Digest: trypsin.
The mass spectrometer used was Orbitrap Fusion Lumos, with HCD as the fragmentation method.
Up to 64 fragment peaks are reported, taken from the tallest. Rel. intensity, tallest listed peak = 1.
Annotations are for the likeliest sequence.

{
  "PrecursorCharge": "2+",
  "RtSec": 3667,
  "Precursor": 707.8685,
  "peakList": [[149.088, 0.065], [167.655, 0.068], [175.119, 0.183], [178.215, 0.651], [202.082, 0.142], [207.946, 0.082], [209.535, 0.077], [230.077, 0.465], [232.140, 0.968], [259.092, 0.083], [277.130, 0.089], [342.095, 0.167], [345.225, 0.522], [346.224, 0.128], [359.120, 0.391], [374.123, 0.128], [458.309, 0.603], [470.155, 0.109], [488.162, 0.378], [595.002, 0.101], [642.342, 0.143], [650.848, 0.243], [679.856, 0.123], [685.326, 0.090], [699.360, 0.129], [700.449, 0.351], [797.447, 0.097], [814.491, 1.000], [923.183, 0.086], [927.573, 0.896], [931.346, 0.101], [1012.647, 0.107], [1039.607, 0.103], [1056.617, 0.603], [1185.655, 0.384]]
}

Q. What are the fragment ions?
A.
175.119 → y1
232.140 → y2
345.225 → y3
458.309 → y4
700.449 → y5
814.491 → y6
927.573 → y7
1056.617 → y8
1185.655 → y9
650.848 → y10++
230.077 → b2
359.120 → b3
488.162 → b4
342.095 → b3-NH3
470.155 → b4-H2O
202.082 → a2
699.360 → prec-NH3++
259.092 → internal EE

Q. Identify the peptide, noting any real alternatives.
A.
- NDEELNK[+114.0429]LLGR 99%

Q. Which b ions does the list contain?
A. b2, b3 and b4.